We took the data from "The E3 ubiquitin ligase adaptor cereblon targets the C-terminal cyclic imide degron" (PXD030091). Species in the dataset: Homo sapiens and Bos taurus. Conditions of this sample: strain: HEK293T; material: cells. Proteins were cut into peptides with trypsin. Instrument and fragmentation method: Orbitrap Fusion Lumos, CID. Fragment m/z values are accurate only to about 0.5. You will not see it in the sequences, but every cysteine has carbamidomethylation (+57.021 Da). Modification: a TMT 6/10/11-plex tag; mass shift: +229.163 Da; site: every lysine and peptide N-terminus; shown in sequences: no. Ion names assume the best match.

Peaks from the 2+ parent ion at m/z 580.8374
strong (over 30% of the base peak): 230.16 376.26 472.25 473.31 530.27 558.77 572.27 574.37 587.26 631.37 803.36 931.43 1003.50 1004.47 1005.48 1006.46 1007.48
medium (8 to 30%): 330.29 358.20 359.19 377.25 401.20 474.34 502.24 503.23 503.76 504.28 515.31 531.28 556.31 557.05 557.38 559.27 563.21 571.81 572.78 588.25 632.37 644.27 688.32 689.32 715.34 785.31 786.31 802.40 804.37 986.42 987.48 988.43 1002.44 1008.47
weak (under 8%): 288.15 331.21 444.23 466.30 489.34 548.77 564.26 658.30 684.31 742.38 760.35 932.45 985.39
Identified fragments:
- y1 +K, 376.26
- y3 +NP, 587.26
- y5 +DT, 803.36
- b2 +GA, 358.20
- b4 +DT, 574.37
- b6 +NP, 785.31
- y5-NH3, 786.31
- b4-H2O, 556.31
- a2, 330.29
- y2 or b3, 473.31
- y4 or b5, 688.32
- p-H2O++, 571.81
- y1 isotope, 377.25
- y3 isotope, 588.25
- y5 isotope, 804.37
Candidate: GADTNPK (80%)